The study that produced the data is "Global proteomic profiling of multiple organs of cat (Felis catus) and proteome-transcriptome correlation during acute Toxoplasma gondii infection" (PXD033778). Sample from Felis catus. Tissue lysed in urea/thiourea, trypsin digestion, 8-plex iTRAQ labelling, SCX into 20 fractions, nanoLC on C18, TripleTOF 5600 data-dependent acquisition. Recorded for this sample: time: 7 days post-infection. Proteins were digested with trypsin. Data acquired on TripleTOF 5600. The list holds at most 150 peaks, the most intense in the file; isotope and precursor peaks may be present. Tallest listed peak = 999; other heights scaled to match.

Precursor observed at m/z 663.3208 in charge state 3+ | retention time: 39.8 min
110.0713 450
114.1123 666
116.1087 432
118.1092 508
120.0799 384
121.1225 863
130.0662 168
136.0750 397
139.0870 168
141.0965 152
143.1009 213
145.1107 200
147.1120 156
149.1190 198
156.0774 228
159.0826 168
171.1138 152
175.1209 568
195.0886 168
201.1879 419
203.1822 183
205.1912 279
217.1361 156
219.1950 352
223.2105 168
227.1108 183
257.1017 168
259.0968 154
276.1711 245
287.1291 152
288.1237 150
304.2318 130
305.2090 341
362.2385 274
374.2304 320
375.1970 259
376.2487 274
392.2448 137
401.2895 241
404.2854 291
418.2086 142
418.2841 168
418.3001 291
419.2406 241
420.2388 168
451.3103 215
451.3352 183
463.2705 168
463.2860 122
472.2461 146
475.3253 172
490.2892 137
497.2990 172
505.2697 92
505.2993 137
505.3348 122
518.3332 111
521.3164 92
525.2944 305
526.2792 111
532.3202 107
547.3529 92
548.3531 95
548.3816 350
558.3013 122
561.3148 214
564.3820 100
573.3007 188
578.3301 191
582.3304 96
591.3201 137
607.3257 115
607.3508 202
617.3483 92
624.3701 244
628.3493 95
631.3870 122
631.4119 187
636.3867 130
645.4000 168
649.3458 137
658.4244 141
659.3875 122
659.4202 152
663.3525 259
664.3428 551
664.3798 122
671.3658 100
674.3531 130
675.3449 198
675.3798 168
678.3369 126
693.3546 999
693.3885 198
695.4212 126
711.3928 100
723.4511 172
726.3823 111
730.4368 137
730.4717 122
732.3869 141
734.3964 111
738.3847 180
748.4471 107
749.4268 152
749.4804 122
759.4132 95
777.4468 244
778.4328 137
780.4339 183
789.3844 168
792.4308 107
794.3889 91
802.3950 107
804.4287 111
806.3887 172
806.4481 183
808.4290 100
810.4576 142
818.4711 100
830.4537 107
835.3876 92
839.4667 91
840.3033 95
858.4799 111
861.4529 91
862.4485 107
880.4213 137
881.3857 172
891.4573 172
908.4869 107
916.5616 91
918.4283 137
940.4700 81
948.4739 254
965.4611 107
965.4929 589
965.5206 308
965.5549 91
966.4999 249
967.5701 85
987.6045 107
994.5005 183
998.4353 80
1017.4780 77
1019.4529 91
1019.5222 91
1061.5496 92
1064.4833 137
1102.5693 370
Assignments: {"175.1209": "y1 +R", "490.2892": "y4 +MLA", "561.3148": "y5 +A", "806.3887": "y7 +MN", "1064.4833": "y9 +EE", "392.2448": "b1 +(+304.21)-S", "607.3257": "b4 +TGG", "777.4468": "b6 +GL", "789.3844": "y7-17", "918.4283": "y8-17", "114.1123": "reporter ion", "116.1087": "reporter ion", "118.1092": "reporter ion", "121.1225": "reporter ion"}
Putative IDs:
1. (+304.21)-STGGGLM(+15.99)EEMNAMLAR	90%
PTMs: an iTRAQ 8-plex tag on the N-terminus and oxidation on M7 | Precursor mass error: -3.7 ppm | Bond coverage: 8 of 15 | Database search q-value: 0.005 | Source protein: WH1 domain-containing protein (VASP, A0ABI8AJN7)